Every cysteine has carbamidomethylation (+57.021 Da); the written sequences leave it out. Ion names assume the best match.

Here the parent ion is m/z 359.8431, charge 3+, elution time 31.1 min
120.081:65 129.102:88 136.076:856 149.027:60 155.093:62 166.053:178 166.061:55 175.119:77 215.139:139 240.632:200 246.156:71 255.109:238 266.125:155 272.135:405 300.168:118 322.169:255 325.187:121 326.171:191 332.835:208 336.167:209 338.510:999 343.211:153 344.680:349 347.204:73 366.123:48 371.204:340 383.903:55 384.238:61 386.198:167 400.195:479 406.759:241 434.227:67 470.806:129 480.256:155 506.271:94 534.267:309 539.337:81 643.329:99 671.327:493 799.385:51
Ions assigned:
166.053,y_1 +M[+15.9949]
272.135,b_2 +DR
371.204,b_3 +V
534.267,b_4 +Y
671.327,b_5 +H
336.167,b_5++
799.385,b_6 +Q
400.195,b_6++
215.139,y_2-CH4SO
480.256,y_4-CH4SO
255.109,b_2-NH3
343.211,a_3
506.271,a_4
643.329,a_5
338.510,prec-CH4SO+++
266.125,internal HQ
136.076,immonium Y
Peptide candidates:
#1 DRVYHQLM[+15.9949]	0.99
Formula: C46H72N14O14S
Precursor error: +0.1 ppm
Matched intensity: 65%
Cleavages seen: 6 of 7

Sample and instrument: Digestion enzyme: Asp-N. Peptides were fragmented with HCD and the spectra were recorded on Orbitrap Exploris 480.